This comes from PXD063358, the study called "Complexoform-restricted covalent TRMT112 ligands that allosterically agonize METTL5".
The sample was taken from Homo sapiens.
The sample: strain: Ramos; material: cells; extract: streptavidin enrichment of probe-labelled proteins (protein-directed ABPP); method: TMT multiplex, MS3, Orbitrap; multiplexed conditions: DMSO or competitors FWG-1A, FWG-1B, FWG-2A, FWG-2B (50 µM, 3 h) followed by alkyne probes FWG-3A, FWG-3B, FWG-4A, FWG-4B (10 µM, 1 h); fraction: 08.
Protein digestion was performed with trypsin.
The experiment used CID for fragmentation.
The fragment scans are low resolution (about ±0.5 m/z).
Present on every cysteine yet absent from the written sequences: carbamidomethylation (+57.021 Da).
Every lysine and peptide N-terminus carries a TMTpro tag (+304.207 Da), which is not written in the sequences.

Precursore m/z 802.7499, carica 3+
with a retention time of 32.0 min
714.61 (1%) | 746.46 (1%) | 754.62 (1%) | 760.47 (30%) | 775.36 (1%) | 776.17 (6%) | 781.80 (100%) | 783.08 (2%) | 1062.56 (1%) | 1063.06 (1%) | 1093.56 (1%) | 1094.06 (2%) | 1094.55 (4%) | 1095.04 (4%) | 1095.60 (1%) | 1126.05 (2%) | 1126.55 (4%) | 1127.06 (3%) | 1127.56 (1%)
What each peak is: none
Proposed sequence: NGGNVLQM(ox)M(ox)YEKPER, 0.60; alternatively other, 0.40